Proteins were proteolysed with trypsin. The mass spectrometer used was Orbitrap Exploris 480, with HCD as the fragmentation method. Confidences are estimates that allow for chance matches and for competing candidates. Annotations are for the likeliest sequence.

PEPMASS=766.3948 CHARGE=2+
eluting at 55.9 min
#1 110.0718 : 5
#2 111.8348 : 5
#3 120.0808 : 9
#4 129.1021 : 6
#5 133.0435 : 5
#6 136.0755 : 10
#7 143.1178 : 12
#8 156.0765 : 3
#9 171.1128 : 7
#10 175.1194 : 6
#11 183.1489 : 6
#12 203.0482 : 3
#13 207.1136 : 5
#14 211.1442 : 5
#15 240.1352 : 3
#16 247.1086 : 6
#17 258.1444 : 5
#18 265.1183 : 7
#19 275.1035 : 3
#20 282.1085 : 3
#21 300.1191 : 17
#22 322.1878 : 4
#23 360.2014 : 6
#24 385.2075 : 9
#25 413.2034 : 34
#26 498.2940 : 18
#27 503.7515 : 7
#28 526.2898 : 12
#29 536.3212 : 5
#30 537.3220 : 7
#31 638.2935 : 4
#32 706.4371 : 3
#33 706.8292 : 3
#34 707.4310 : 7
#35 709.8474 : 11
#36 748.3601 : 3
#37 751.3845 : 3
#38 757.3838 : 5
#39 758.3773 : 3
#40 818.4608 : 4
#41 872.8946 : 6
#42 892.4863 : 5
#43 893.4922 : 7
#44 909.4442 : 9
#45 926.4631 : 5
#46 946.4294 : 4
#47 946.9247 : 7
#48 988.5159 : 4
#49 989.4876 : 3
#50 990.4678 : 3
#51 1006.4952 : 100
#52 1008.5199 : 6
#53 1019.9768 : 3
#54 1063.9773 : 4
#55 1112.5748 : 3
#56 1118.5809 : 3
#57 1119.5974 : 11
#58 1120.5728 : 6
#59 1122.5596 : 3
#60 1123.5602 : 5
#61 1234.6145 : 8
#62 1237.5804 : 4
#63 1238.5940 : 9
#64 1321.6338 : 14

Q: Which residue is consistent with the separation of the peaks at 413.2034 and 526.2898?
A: Spacing 113.0864 -> leucine or isoleucine (L/I), residue mass 113.0841.

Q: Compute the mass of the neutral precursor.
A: Neutral mass = 2 × (m/z − 1.00728) = 1530.775 Da.

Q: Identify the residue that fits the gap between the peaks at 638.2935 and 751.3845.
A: A gap of 113.0910 fits leucine or isoleucine (L/I), residue mass 113.0841.

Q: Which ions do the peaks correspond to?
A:
- Y immonium, 136.0755
- y1, 175.1194
- a2, 183.1489
- b2, 211.1442
- PSD-H2O internal, 282.1085
- PSD internal, 300.1191
- y3, 360.2014
- a4, 385.2075
- b4, 413.2034
- a5, 498.2940
- y9²⁺, 503.7515
- b5, 526.2898
- y5, 638.2935
- y13²⁺, 709.8474
- y6, 751.3845
- parent-H2O²⁺, 757.3838
- y8, 909.4442
- y9-NH3, 989.4876
- y9, 1006.4952
- y10, 1119.5974
- y11, 1234.6145
- y12, 1321.6338

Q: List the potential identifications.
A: LPSDLPGTLYDANR
Match probability: 0.99
Other contenders: none found